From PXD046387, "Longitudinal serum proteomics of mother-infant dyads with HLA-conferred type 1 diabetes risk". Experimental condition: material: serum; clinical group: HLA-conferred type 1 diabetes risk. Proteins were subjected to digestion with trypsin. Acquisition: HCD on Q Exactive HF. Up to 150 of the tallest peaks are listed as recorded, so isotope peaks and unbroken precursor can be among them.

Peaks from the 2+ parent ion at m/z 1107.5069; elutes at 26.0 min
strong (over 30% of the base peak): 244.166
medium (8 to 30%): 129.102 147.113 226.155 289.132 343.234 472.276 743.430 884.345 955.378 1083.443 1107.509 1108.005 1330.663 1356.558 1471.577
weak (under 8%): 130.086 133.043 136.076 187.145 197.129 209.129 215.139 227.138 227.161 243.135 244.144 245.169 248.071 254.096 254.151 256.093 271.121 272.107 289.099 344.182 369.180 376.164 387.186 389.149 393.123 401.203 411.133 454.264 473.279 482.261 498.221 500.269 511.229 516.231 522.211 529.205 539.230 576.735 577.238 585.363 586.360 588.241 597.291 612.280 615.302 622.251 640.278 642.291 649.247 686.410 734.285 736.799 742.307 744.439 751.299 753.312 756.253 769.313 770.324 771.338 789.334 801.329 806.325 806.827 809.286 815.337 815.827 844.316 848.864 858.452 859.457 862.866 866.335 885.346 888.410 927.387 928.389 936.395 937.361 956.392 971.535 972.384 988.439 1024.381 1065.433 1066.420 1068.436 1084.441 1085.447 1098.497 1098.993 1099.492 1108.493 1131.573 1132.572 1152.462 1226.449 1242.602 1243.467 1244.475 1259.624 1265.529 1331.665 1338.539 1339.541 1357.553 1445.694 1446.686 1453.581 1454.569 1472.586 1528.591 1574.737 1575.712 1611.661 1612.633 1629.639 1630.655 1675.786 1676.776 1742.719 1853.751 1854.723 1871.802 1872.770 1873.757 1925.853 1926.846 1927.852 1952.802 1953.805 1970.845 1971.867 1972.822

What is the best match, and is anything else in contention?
{"KC[Carbamidomethyl]SYTEDAQC[Carbamidomethyl]IDGTIEVPK": "confident"}

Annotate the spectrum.
129.102 -> y1-H2O | 130.086 -> y1-NH3 | 133.043 -> imm. C(cam) | 136.076 -> imm. Y | 147.113 -> y1 | 187.145 -> int TI-CO | 197.129 -> int VP | 215.139 -> int TI | 226.155 -> y2-H2O | 227.138 -> y2-NH3 | 227.161 -> y2-H2O iso1 | 243.135 -> int IE | 244.166 -> y2 | 245.169 -> y2 iso1 | 248.071 -> int C[Carbamidomethyl]S | 271.121 -> b2-H2O | 272.107 -> b2-NH3 | 289.132 -> b2 | 343.234 -> y3 | 344.182 -> int TIE | 376.164 -> b3 | 387.186 -> int IDGT | 389.149 -> int C[Carbamidomethyl]ID | 393.123 -> int C[Carbamidomethyl]SY-H2O | 401.203 -> int GTIE | 411.133 -> int C[Carbamidomethyl]SY | 454.264 -> y4-H2O | 472.276 -> y4 | 473.279 -> y4 iso1 | 522.211 -> b4-NH3 | 539.230 -> b4 | 585.363 -> y5 | 612.280 -> a5 | 622.251 -> b10++ | 640.278 -> b5 | 686.410 -> y6 | 743.430 -> y7 | 744.439 -> y7 iso1 | 751.299 -> b6-H2O | 769.313 -> b6 | 806.325 -> b14-H2O++ | 806.827 -> b14-H2O++ iso1 | 815.337 -> b14++ | 858.452 -> y8 | 859.457 -> y8 iso1 | 862.866 -> b15-H2O++ | 866.335 -> b7-H2O | 884.345 -> b7 | 885.346 -> b7 iso1 | 927.387 -> b16-H2O++ | 936.395 -> b16++ | 937.361 -> b8-H2O | 955.378 -> b8 | 971.535 -> y9 | 1065.433 -> b9-H2O | 1066.420 -> b9-NH3 | 1083.443 -> b9 | 1084.441 -> b9 iso1 | 1085.447 -> b9 iso2 | 1098.497 -> precursor-H2O++ | 1098.993 -> precursor-NH3++ | 1099.492 -> precursor-NH3++ iso1 | 1107.509 -> precursor++ | 1108.005 -> precursor++ iso1 | 1131.573 -> y10 | 1132.572 -> y10 iso1 | 1226.449 -> b10-NH3 | 1242.602 -> y11-NH3 | 1243.467 -> b10 | 1244.475 -> b10 iso1 | 1259.624 -> y11 | 1330.663 -> y12 | 1331.665 -> y12 iso1 | 1338.539 -> b11-H2O | 1339.541 -> b11-NH3 | 1356.558 -> b11 | 1357.553 -> b11 iso1 | 1445.694 -> y13 | 1446.686 -> y13 iso1 | 1453.581 -> b12-H2O | 1454.569 -> b12-NH3 | 1471.577 -> b12 | 1472.586 -> b12 iso1 | 1528.591 -> b13 | 1574.737 -> y14 | 1611.661 -> b14-H2O | 1612.633 -> b14-NH3 | 1629.639 -> b14 | 1630.655 -> b14 iso1 | 1675.786 -> y15 | 1676.776 -> y15 iso1 | 1742.719 -> b15 | 1853.751 -> b16-H2O | 1854.723 -> b16-NH3 | 1871.802 -> b16 | 1925.853 -> y17 | 1926.846 -> y17 iso1 | 1927.852 -> y17 iso2 | 1952.802 -> b17-H2O | 1953.805 -> b17-H2O iso1 | 1970.845 -> b17

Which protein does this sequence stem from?
Beta-2-glycoprotein 1 (APOH, P02749), residues 306 to 324.

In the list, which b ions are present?
b2, b3, b4, b5, b6, b7, b8, b9, b10, b11, b12, b13, b14, b15, b16 and b17.

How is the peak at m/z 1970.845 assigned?
For m/z 1970.845, the assignment is b17: the first 17 residues (KCSYTEDAQCIDGTIEV), charge 1+.

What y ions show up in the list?
y1, y2, y3, y4, y5, y6, y7, y8, y9, y10, y11, y12, y13, y14, y15 and y17.